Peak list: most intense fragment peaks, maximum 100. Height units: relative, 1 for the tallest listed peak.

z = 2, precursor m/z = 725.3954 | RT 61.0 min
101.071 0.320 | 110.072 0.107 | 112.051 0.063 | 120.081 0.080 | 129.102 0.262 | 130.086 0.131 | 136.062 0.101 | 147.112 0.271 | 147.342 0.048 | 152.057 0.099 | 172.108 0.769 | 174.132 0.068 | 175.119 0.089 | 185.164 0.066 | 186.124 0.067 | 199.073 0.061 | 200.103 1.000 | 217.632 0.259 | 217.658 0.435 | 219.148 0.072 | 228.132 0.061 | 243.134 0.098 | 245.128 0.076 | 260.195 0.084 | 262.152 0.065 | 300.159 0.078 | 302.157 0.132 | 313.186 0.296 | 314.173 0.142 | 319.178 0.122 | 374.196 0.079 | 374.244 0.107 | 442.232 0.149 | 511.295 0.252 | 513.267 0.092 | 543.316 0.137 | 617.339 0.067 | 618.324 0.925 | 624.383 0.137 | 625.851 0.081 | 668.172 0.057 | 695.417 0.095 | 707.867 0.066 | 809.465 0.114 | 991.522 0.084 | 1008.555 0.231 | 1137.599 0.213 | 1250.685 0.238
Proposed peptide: (cam)-AALEAQNALHNIK
Conf.: favoured
Precursor neutral mass: 1448.776 Da
Peaks accounted for:
  101.071 a1
  110.072 Imm-H
  129.102 y1-H2O
  130.086 y1-NH3
  147.112 y1
  172.108 a2
  200.103 b2
  228.132 int(NI)
  243.134 int(LE)
  260.195 y2
  313.186 b3
  314.173 int(ALE)
  374.244 y3
  442.232 b4
  511.295 y4
  513.267 b5
  617.339 y11-NH3++
  624.383 y5
  625.851 y11++
  695.417 y6
  809.465 y7
  991.522 y9-NH3
  1008.555 y9
  1137.599 y10
  1250.685 y11

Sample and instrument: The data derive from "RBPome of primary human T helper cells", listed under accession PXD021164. Sample: Homo sapiens. Recorded for this sample: material: induced regulatory CD4+ T cells; treatment: UV crosslinking; extract: oligo-dT RNA interactome capture eluate, RNase treated. enzyme=trypsin. Note that the data were acquired on Q Exactive HF with HCD fragmentation.